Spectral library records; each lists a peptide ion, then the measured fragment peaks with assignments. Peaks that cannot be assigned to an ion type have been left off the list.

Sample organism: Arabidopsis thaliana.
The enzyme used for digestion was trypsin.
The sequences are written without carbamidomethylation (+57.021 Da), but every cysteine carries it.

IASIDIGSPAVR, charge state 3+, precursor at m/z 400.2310
442.276 [100%] y4; 345.223 [65%] y3; 221.641 [57%] y4^2; 175.118 [57%] y1; 586.330 [45%] y6;
173.128 [44%] internal-SI-CO; 316.150 [43%] internal-SID; 157.133 [33%] a2; 201.123 [31%] internal-SI; 500.272 [28%] b5;
796.432 [28%] y8-H2O; 185.128 [26%] b2; 568.317 [23%] y6-H2O; 529.310 [20%] y5; 387.186 [19%] internal-ASID;
169.097 [18%] internal-PA; 268.165 [16%] internal-PAV; 814.439 [15%] y8; 254.151 [13%] b3-H2O; 274.188 [11%] y2;
171.112 [11%] internal-IG; 425.247 [10%] y4-NH3
Confidence: 99%

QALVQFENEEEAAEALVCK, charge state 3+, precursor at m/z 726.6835
307.143 [100%] y2; 790.410 [88%] y7; 861.446 [78%] y8; 719.373 [69%] y6; 406.211 [63%] y3;
590.332 [61%] y5; 990.491 [54%] y9; 313.187 [50%] b3; 519.293 [33%] y4; 540.311 [32%] b5;
930.461 [32%] b8; 1119.533 [30%] y10; 412.254 [29%] b4; 147.112 [26%] y1; 1042.479 [26%] b9-NH3;
913.441 [25%] b8-NH3; 244.092 [24%] internal-EN; 816.417 [24%] b7; 395.229 [22%] b4-NH3; 1188.563 [21%] b10;
201.086 [20%] internal-EA; 296.159 [19%] b3-NH3; 241.081 [18%] internal-EE-H2O; 228.134 [18%] internal-VQ; 1059.505 [18%] b9;
200.139 [17%] internal-VQ-CO; 394.246 [17%] b4-H2O; 259.091 [16%] internal-EE; 798.401 [16%] b7-H2O; 687.378 [16%] b6;
373.135 [16%] internal-ENE; 522.304 [16%] b5-H2O
Confidence: 99%